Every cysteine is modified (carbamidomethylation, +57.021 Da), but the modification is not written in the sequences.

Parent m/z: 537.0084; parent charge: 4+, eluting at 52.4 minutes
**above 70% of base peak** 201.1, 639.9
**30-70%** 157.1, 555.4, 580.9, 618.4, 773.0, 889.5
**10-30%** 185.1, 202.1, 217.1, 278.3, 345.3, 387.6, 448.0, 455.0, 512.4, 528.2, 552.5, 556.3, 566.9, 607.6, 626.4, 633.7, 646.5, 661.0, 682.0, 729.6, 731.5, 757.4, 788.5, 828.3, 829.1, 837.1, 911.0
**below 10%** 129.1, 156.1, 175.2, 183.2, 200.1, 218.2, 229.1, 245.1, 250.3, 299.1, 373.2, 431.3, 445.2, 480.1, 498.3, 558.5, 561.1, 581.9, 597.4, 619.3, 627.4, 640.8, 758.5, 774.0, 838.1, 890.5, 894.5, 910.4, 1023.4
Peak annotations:
157.1: y1-H2O
175.2: y1
201.1: a2
229.1: b2
278.3: y5++
345.3: y3
445.2: a4
448.0: y8++
555.4: y5
556.3: y5 13C
580.9: y10++
607.6: y15+++
626.4: y6 or b10++
639.9: y16+++
661.0: y11++
729.6: y12++
757.4: y7
758.5: y7 13C
773.0: y13++
837.1: y14++
894.5: y8
910.4: y15++
Ranking:
1. DIPFQSHCEHHMAPIIGR - 0.99
Mass error: +0.0 ppm | Matched intensity: 51% | Bonds covered: 12 of 17 | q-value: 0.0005 | Protein match: GTP cyclohydrolase 1 (folE, A0ABU5LRS8) | Residues: 90-107 | Measured neutral mass: 2144.004 Da

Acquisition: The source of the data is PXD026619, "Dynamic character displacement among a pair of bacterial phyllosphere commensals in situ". Organisms in this study: Rhizobium sp. Leaf68 and Sphingomonas sp. Leaf257. The peptides result from digestion with trypsin. Precursors were fragmented using HCD; instrument: Orbitrap Fusion. Fragment tolerance: 0.5 m/z.